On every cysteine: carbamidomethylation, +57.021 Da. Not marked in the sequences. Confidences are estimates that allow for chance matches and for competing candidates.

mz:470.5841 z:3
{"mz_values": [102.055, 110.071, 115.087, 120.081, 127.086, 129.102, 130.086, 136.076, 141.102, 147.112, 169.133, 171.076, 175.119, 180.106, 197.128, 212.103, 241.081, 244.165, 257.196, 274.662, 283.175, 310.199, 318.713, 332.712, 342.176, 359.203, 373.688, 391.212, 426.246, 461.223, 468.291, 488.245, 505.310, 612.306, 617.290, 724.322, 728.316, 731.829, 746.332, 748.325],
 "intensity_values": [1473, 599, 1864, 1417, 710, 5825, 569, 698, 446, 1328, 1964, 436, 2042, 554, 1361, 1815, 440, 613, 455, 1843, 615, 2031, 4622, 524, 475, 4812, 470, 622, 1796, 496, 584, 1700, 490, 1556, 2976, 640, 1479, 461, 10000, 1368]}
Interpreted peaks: 175.12 is y1, 359.20 is y3, 180.11 is y3^2, 488.25 is y4, 617.29 is y5, 746.33 is y6, 257.20 is b2, 129.10 is b2^2, 468.29 is b4, 283.18 is b5^2, 332.71 is b6^2, 342.18 is y3-NH3, 728.32 is y6-H2O, 274.66 is b5-NH3^2, 169.13 is internal PV-CO, 197.13 is internal PV, 212.10 is internal PN, 102.06 is imm E
Likeliest peptide: KKPNPVEEEPSR (0.99)
Modifications: none
Chemical formula: C60H100N18O21
Calculated monoisotopic mass: 1408.7310 Da
Mass error: -0.4 ppm
Explained intensity: 63%
Backbone bonds with an ion: 8 of 11
Protein match: Proliferation marker protein Ki-67 (MKI67, P46013)
Protein's organism: Homo sapiens

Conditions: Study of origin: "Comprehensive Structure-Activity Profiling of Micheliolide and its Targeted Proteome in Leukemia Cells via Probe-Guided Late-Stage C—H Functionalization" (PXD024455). The sample under study is from Homo sapiens. Conditions of this sample: strain: M9-ENL1; material: cell lysate; extract: neutravidin pull-down with biotinylated micheliolide probe. Proteins were subjected to digestion with trypsin. How were the spectra acquired? On Q Exactive Plus, using HCD.